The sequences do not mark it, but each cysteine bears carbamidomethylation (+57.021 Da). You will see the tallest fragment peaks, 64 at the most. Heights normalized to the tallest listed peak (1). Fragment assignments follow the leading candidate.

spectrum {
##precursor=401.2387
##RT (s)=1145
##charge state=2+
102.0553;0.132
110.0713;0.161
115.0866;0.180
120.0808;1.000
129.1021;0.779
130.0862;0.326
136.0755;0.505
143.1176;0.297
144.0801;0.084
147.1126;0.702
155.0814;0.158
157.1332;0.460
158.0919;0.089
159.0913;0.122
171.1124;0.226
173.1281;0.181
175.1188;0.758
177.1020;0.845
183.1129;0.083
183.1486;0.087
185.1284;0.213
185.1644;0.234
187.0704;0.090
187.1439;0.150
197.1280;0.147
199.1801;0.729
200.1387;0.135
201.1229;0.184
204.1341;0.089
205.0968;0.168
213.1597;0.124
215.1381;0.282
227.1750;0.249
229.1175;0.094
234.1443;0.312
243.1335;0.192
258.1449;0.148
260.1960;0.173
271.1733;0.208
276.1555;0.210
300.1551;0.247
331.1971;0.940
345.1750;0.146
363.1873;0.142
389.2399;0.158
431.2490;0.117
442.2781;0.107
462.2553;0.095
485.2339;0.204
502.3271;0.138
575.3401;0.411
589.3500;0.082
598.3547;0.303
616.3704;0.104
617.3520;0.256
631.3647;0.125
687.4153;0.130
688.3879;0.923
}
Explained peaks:
147.1126,y1
276.1555,y2
389.2399,y3
502.3271,y4
631.3647,y5
688.3879,y6
171.1124,b2
300.1551,b3
129.1021,y1-H2O
130.0862,y1-NH3
258.1449,y2-H2O
143.1176,a2
102.0553,Imm-E
Candidate sequences: {"LGEILEK": "85%", "other": "15%"}
Formula: C36H64N8O12
Monoisotopic mass: 800.4644 Da
Precursor error: -1.9 ppm
Cleavages seen: 6 of 6
Precursor neutral mass: 800.463 Da

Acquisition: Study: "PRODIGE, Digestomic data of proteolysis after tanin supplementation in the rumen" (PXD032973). Biological source: Medicago x varia. Digest: trypsin.